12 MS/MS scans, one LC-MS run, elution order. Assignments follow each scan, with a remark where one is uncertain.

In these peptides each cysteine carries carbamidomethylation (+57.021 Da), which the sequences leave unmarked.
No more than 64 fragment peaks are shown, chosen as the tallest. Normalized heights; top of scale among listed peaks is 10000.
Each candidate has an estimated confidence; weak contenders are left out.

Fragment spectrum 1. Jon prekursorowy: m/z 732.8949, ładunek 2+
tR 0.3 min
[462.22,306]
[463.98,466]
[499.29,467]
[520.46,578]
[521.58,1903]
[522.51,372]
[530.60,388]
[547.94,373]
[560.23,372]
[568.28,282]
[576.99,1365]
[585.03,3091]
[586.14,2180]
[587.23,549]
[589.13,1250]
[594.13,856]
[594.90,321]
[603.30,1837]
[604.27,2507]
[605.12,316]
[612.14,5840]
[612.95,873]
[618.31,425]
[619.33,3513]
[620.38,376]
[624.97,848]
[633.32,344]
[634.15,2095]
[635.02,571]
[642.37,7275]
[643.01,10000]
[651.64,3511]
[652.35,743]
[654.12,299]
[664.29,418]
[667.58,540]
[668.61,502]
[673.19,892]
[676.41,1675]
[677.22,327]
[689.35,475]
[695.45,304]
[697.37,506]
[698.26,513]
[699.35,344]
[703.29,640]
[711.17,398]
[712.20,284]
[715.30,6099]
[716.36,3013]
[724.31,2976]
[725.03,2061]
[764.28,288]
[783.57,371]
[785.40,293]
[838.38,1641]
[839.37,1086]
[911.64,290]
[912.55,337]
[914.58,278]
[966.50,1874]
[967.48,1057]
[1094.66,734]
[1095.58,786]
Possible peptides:
#1 IEKKKRQQEDY	0.99
PTMs: none; Calculated mass: 1463.7732 Da; Order not fixed by the main ion series: Q8-E9
Marked peaks:
838.38	y6
966.50	y7
1094.66	y8
612.14	y9^2+
676.41	y10^2+
499.29	b4
783.57	b6
911.64	b7
585.03	b9^2+
642.37	b10^2+
664.29	y5-18
839.37	y6 13C
967.48	y7 13C

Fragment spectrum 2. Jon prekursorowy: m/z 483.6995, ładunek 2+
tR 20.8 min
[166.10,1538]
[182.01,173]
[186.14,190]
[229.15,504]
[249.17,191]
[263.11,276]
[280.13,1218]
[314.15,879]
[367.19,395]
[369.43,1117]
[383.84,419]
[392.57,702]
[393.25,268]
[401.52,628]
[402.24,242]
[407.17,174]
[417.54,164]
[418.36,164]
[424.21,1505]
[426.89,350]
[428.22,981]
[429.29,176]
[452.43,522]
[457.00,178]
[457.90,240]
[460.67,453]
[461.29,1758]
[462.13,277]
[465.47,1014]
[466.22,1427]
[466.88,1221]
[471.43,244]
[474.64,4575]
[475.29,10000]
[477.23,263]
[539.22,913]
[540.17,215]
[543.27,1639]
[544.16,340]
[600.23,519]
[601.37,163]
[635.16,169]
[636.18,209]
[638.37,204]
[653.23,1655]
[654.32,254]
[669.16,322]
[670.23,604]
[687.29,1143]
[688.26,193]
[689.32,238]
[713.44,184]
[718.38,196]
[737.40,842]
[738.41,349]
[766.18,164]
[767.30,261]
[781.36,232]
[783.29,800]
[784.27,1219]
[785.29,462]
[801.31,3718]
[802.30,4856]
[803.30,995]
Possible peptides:
#1 NAQNN(+0.98)GSNF	0.98
PTMs: deamidation on N5; Calculated mass: 965.3839 Da; Order not fixed by the main ion series: N1-A2
Marked peaks:
166.10	y1
280.13	y2
367.19	y3
424.21	y4
539.22	y5
653.23	y6
781.36	y7
186.14	b2
314.15	b3
428.22	b4
543.27	b5
600.23	b6
687.29	b7
801.31	b8
263.11	y2-17
636.18	y6-17
670.23	b7-17
783.29	b8-18
784.27	b8-17
474.64	prec-18^2+
429.29	b4 13C
540.17	y5 13C
544.16	b5 13C
601.37	b6 13C
654.32	y6 13C
688.26	b7 13C
785.29	b8-17 13C

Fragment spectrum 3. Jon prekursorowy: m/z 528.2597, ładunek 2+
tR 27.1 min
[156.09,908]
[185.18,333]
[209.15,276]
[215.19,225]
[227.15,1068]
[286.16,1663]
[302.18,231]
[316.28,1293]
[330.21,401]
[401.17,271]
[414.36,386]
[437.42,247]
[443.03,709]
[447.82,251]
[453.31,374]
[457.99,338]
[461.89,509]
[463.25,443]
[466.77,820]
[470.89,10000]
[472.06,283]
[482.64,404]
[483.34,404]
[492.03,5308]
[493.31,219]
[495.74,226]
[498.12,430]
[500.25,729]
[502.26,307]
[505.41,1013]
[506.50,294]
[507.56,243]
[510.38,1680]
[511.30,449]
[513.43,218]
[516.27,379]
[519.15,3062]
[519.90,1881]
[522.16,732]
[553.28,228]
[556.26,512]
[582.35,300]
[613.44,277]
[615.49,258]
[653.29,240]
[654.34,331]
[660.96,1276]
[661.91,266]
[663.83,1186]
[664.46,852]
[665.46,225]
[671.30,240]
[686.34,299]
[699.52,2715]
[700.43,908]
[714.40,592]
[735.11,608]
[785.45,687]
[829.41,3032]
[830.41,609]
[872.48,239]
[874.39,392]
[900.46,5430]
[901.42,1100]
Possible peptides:
#1 DLRDLSEAH	0.99
PTMs: none; Calculated mass: 1054.5043 Da; Specificity: one end was not made by the enzyme; Order not fixed by the main ion series: L2-R3, S6-E7
Marked peaks:
156.09	y1
227.15	y2
556.26	y5
671.30	y6
470.89	y8^2+
500.25	b4
613.44	b5
829.41	b7
900.46	b8
209.15	y2-18
653.29	y6-18
872.48	a8
519.15	prec-18^2+
830.41	b7 13C
901.42	b8 13C

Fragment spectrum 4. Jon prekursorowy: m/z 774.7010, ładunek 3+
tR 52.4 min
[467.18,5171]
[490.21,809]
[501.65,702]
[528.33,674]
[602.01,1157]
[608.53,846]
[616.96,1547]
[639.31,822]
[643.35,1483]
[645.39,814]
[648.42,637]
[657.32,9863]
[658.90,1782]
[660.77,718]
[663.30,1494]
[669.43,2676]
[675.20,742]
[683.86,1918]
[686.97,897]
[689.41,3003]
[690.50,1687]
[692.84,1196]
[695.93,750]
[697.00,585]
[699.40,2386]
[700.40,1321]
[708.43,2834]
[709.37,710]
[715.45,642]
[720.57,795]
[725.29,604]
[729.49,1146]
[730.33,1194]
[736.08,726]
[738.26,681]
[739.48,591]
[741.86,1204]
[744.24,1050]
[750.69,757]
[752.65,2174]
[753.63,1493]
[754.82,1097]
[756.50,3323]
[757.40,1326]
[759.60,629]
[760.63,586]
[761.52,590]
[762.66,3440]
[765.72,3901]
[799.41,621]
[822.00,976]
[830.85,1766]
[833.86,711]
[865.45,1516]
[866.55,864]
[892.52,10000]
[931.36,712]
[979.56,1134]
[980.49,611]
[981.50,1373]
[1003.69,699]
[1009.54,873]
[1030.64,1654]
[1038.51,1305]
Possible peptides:
#1 VFNTEAHPLPVN(+0.98)HSDSSGRAW	0.95
PTMs: deamidation on N12; Calculated mass: 2321.0825 Da; Order not fixed by the main ion series: V1-F2, N3-H7, P8-L9, P10-N12, S14-D15, S16-W21
Marked peaks:
663.30	y6
865.45	y8
657.32	y12^2+
762.66	y14^2+
1038.51	y19^2+
799.41	b7
1009.54	b9
660.77	b12^2+
729.49	b13^2+
645.39	b6-17 or y6-18
830.85	y15^2+ or b15^2+
981.50	y18^2+ or a9

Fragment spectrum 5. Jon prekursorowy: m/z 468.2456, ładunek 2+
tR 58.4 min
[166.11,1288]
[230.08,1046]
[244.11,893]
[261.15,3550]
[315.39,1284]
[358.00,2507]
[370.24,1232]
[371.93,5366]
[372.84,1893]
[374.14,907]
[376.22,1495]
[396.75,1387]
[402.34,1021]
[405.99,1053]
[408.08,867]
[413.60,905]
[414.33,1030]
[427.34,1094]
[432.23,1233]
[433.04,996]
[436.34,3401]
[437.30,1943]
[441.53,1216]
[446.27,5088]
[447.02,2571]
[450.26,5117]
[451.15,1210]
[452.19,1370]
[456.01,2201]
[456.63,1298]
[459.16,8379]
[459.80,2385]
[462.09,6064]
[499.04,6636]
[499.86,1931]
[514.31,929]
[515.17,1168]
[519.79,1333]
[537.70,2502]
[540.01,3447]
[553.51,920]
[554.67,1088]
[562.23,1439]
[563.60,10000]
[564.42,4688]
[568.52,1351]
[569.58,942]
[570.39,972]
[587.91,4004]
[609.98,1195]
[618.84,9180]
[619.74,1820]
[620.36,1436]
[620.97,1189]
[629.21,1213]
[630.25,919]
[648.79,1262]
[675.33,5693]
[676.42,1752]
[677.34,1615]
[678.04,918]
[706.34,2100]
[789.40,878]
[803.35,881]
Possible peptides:
#1 VAIDYINQ	0.60
#2 something else	0.40
Marked peaks:
261.15	y2
374.14	y3
562.23	b5
675.33	b6
789.40	b7
244.11	y2-17
459.16	prec-18^2+
676.42	b6 13C

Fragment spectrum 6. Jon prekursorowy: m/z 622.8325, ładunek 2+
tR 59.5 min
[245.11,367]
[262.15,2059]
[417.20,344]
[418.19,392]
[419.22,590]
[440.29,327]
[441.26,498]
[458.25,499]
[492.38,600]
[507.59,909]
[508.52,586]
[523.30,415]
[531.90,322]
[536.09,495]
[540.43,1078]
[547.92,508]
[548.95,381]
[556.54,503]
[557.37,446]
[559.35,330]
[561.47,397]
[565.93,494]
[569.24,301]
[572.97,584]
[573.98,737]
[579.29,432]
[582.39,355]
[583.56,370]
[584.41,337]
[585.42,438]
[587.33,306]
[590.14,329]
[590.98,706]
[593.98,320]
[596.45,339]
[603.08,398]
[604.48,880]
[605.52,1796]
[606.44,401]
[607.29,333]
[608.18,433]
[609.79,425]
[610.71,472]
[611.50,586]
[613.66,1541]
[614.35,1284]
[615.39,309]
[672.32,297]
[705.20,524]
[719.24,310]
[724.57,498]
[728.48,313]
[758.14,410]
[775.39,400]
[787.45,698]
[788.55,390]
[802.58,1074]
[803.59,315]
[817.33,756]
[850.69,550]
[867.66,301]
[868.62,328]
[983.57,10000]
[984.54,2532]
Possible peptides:
#1 NM(+15.99)PVDLELVAK	0.99
PTMs: oxidation on M2; Calculated mass: 1243.6482 Da; Specificity: one end was not made by the enzyme; Order not fixed by the main ion series: N1-M2, P3-V4, D5-L6, E7-K11
Marked peaks:
559.35	y5
787.45	y7
983.57	y9
262.15	b2
458.25	b4
245.11	b2-17
440.29	b4-18
441.26	b4-17
613.66	prec-18^2+
788.55	y7 13C
984.54	y9 13C

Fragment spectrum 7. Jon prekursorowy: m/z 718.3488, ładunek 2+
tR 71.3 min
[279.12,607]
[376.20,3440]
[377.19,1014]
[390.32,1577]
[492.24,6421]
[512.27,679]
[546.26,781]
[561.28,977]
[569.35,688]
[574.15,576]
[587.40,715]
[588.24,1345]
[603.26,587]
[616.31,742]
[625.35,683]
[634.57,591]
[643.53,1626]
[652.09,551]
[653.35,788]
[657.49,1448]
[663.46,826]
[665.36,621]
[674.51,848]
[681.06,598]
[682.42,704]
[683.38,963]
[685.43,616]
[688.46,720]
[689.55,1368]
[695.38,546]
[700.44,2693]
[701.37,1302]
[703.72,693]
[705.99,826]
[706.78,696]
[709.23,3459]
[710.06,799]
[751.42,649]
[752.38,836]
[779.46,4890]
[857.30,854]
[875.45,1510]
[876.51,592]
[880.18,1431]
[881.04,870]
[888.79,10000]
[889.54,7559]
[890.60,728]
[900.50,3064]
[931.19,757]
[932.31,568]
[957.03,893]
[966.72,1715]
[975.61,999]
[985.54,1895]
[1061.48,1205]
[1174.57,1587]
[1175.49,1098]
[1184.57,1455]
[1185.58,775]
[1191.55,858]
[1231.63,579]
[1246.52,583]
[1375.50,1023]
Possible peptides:
#1 LMDTSKAQGELGW	0.99
PTMs: none; Calculated mass: 1434.6813 Da; Specificity: one end was not made by the enzyme; Order not fixed by the main ion series: L1-M2, D3-T4, K6-A7, G9-E10
Marked peaks:
561.28	y5
689.55	y6
888.79	y8
975.61	y9
1191.55	y11
875.45	b8
1061.48	b10
1174.57	b11
1231.63	b12
709.23	prec-18^2+
876.51	b8 13C
1175.49	b11 13C

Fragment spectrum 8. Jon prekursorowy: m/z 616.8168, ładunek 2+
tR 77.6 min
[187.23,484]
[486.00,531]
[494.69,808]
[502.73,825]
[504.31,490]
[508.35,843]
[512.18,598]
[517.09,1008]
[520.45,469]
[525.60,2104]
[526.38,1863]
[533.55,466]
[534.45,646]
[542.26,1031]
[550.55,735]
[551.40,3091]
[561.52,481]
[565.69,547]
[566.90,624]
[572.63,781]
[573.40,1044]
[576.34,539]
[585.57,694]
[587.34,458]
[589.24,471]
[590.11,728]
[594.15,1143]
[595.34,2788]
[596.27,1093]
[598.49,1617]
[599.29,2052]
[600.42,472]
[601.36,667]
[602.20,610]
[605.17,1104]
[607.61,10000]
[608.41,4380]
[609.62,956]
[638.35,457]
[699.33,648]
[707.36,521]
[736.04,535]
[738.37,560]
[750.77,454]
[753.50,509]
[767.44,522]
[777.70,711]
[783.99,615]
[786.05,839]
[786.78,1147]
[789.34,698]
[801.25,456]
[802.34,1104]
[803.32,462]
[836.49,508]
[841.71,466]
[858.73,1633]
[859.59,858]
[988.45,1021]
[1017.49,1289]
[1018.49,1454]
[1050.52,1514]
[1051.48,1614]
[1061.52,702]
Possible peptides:
#1 TLTDYLKNTY with an M+1 precursor	0.99
PTMs: none; Calculated mass: 1230.6132 Da; Order not fixed by the main ion series: T1-L2, T3-Y5, K7-T9
Marked peaks:
638.35	y5
1017.49	y8
594.15	b5
707.36	b6
1050.52	b9
508.35	y4-17
576.34	b5-18
187.23	a2
607.61	prec-18^2+

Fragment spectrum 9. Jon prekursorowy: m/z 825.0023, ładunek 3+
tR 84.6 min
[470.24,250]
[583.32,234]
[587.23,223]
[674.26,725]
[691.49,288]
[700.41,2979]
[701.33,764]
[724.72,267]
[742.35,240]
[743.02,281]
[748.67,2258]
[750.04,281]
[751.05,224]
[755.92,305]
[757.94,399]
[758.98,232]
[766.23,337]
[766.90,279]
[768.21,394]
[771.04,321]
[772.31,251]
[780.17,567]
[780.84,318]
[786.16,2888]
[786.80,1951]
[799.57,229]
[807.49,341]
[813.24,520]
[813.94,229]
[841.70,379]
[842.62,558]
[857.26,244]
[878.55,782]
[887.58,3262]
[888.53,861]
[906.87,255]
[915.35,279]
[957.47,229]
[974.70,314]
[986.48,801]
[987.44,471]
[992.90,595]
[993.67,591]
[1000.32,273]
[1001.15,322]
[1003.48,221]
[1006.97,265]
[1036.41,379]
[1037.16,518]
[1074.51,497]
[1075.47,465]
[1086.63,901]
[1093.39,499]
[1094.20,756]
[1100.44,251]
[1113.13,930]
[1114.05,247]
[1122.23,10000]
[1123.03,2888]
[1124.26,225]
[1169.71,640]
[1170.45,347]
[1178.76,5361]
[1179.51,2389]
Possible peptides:
#1 HCECSPGSCGPGLDCVPEGDALV	0.99
PTMs: only the fixed ones; Calculated mass: 2471.9814 Da; Specificity: one end was not made by the enzyme; Order not fixed by the main ion series: H1-C4, P6-S8, C9-L13, D14-V16, P17-D20
Marked peaks:
1074.51	y10
587.23	b4
674.26	b5
915.35	b8
887.58	b16^2+
1086.63	b20^2+
1122.23	b21^2+
1178.76	b22^2+
1113.13	b21-18^2+
700.41	y7 or b13^2+

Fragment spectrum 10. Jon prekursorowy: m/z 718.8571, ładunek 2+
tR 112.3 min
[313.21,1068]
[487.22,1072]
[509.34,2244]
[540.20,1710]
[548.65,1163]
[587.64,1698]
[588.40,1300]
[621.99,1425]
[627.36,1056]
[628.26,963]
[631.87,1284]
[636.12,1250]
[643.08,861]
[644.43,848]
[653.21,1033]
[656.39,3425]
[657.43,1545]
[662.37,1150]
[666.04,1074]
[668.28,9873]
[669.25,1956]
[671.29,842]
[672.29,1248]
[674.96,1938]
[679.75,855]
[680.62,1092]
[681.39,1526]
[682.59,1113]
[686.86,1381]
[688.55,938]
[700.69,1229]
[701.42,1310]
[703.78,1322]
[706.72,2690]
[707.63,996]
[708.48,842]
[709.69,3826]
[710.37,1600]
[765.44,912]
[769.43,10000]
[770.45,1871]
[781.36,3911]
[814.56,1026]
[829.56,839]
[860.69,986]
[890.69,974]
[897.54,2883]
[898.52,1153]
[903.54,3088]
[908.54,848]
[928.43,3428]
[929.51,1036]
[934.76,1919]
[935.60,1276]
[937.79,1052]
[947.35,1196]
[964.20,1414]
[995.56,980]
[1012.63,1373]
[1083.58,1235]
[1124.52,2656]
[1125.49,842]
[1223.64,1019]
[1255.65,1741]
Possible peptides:
#1 QIAPVFIQDAGN(+0.98)Y	0.90
#2 IQAPVFIQDAGN(+0.98)Y	0.05
The order of two neighbouring residues is in doubt.
PTMs: deamidation on N12; Calculated mass: 1435.6983 Da; Order not fixed by the main ion series: Q1-A3, P4-V5, G11-N12
Marked peaks, taking the likeliest candidate:
540.20	y5
668.28	y6
781.36	y7
928.43	y8
1124.52	y10
313.21	b3
509.34	b5
656.39	b6
769.43	b7
897.54	b8
1012.63	b9
1083.58	b10
1255.65	b12
995.56	b9-17
709.69	prec-18^2+
657.43	b6 13C
669.25	y6 13C
770.45	b7 13C
898.52	b8 13C
929.51	y8 13C
1125.49	y10 13C

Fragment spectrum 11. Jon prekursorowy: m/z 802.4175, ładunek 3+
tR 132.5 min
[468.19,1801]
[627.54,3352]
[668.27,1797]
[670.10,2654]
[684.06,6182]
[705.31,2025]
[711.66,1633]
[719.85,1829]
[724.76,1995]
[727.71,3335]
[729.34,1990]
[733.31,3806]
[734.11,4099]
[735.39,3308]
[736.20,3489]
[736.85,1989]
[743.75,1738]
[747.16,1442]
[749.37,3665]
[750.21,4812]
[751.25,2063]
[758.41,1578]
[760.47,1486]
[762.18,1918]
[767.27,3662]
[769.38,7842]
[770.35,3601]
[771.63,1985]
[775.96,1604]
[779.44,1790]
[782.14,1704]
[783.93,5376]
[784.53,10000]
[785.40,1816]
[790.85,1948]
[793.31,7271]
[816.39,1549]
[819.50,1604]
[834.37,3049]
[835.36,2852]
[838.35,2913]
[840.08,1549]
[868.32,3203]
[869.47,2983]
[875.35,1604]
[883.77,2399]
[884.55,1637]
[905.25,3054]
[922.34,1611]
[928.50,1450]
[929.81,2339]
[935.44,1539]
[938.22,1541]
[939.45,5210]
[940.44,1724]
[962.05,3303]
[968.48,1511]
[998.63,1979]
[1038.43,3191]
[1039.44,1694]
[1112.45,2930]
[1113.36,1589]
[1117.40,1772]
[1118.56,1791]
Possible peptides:
#1 TAQIVKDIQAAGGIVTAEDLNNY with an M+1 precursor	0.90
PTMs: none; Calculated mass: 2403.2282 Da; Order not fixed by the main ion series: T1-G13, E18-Y23
Marked peaks:
767.27	y6
838.35	y7
939.45	y8
1038.43	y9
627.54	b13^2+
684.06	b14^2+
733.31	b15^2+
783.93	b16^2+
819.50	b17^2+
922.34	y8-17
940.44	y8 13C
1039.44	y9 13C

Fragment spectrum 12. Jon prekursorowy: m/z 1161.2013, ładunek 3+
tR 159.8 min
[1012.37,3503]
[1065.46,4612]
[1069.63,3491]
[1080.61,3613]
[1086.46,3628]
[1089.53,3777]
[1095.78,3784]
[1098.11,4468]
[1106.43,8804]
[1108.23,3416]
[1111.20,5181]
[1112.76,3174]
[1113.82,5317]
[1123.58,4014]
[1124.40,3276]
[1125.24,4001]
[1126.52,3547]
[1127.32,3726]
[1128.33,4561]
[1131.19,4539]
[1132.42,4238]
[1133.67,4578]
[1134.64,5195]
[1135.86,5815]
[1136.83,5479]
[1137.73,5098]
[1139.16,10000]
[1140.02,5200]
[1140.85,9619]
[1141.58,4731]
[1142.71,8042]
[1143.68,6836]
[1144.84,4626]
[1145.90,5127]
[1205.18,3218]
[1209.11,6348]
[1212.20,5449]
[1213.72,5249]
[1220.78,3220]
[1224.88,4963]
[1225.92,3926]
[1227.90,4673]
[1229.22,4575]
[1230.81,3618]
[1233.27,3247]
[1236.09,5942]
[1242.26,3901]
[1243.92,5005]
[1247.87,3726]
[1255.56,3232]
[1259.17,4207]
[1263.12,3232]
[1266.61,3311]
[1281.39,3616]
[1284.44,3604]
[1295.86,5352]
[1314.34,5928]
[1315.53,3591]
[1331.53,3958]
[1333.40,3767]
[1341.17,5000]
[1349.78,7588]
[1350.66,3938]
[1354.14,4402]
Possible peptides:
#1 FDKN(+0.98)VSM(+15.99)SSECSTTPSPGIQVFPIAPSFADTF	0.45
#2 FDKNVSM(+15.99)SSECSTTPSPGIQ(+0.98)VFPIAPSFADTF	0.10
#3 something else	0.45
These differ only in where the modification sits.
Marked peaks, taking the likeliest candidate:
1065.46	y10
1314.34	b24^2+
1349.78	b25^2+

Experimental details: The sample material stems from Homo sapiens. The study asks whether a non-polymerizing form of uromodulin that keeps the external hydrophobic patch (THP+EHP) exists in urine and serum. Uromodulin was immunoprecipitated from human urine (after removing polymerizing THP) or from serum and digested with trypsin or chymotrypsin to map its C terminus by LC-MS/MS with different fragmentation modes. Sample details: method: Orbitrap Fusion Lumos, chymotrypsin digest, CID. Enzymatic digestion was performed using chymotrypsin. The technique used to fragment the peptides was CID. Fragment masses are of low resolution, good to about 0.5 m/z.